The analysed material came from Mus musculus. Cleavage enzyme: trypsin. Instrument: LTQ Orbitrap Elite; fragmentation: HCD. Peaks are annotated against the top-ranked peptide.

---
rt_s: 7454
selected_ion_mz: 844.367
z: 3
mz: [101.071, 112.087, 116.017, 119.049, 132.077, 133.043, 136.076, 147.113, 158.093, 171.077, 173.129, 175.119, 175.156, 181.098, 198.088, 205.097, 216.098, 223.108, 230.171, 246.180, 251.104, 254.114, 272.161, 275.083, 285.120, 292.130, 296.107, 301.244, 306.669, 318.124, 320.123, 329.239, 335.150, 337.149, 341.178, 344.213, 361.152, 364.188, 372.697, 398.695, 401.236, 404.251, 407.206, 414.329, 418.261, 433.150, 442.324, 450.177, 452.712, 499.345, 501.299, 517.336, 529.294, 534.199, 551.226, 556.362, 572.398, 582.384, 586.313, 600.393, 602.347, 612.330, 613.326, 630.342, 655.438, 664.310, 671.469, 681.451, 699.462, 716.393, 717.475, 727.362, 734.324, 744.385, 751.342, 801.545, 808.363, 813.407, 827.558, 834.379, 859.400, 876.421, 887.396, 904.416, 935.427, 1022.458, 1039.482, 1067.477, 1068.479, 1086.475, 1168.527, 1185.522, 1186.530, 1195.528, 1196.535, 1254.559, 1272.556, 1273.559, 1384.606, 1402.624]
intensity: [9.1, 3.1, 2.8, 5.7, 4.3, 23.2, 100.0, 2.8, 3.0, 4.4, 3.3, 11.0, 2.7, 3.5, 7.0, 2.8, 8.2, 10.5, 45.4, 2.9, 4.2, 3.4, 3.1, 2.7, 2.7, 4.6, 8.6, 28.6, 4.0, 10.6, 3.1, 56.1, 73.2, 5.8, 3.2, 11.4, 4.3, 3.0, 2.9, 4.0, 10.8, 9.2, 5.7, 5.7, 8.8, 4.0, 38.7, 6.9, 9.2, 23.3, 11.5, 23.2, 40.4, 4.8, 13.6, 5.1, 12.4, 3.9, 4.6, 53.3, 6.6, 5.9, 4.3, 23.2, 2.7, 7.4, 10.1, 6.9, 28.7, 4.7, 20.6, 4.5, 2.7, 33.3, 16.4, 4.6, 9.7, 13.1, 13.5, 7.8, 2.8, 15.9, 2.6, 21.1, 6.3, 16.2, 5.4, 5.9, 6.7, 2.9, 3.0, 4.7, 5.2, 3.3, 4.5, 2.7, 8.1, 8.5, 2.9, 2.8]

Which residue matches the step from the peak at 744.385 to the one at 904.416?
The peaks are 160.031 apart, matching cysteine (C) with carbamidomethylation with residue mass 160.031.

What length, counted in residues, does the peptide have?
Residue count: 19.

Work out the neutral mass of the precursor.
It comes to 2530.079 Da, via (m/z − 1.00728) × 3.

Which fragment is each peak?
101.071 → Q immonium
112.087 → R-NH3 immonium
133.043 → C(cam) immonium
136.076 → Y immonium
158.093 → y1-NH3
175.119 → y1
230.171 → cleaved tag
318.124 → y2-NH3
335.150 → y2
344.213 → b1
401.236 → b2
433.150 → y3-NH3
450.177 → y3
501.299 → a3
529.294 → b3
534.199 → y4-NH3
551.226 → y4
602.347 → a4
612.330 → b4-H2O
630.342 → b4
664.310 → y5
716.393 → a5
727.362 → b5-NH3
744.385 → b5
751.342 → y6
834.379 → y7-CH4SO
876.421 → a6
887.396 → b6-NH3
904.416 → b6
935.427 → y8-CH4SO
1022.458 → y9-CH4SO
1039.482 → a7
1067.477 → b7
1068.479 → b7 13C
1185.522 → y10-CH4SO
1186.530 → y10-CH4SO 13C
1195.528 → b8
1196.535 → b8 13C
1272.556 → y11-CH4SO
1273.559 → y11-CH4SO 13C

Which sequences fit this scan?
(tmt)-NGQTNC(cam)YQSYSTM(ox)SITDC(cam)R (prob. 0.99)

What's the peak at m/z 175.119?
You are looking at y1 at m/z 175.119, which corresponds to the last residue (R), charge 1+.

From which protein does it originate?
Ribonuclease pancreatic (RNASE1, P61823, Bos taurus), residues 93 to 111.

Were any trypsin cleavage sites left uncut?
No missed cleavages.

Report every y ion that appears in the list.
y1, y2, y3, y4, y5 and y6.